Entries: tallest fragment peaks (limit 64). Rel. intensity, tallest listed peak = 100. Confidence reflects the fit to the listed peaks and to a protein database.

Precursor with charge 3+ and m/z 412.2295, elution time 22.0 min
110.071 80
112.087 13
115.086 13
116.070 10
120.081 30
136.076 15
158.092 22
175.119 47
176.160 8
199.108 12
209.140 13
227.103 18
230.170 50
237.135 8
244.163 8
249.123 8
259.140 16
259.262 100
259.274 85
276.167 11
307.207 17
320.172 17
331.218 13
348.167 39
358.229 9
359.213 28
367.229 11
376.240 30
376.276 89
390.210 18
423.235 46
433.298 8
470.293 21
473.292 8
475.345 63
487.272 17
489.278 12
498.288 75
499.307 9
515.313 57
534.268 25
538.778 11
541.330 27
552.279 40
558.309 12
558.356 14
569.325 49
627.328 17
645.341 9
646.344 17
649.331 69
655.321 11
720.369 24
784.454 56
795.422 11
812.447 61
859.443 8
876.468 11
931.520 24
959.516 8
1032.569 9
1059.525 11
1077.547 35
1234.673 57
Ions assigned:
  175.119 y_1
  276.167 y_2
  423.235 y_3
  552.279 y_4
  649.331 y_5
  720.369 y_6
  876.468 y_7
  359.213 b_1
  515.313 b_2
  812.447 b_5
  959.516 b_6
  158.092 y_1-NH3
  259.140 y_2-NH3
  534.268 y_4-H2O
  859.443 y_7-NH3
  498.288 b_2-NH3
  569.325 b_3-NH3
  795.422 b_5-NH3
  331.218 a_1
  558.356 a_3
  784.454 a_5
  931.520 a_6
  1234.673 parent
  112.087 imm. R-NH3
  120.081 imm. F
  230.170 cleaved tag
Ranking:
1. [+229.1629]-ERAPEFTR [0.99]
Modified residues: a TMT 6/10/11-plex tag on the N-terminus | Elemental formula: C51[13C]4H88N15[15N]O16 | Calculated mass: 1233.6669 Da | Matched intensity: 49% | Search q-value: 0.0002

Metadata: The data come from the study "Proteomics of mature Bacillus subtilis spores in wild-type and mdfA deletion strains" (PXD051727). Sample organism: Bacillus subtilis PY79. Sample conditions: strain: PY79; material: mature spores; extract: high pH reversed-phase peptide fraction; fraction: 2. enzyme=trypsin. Mass spectrometer used: Orbitrap Fusion.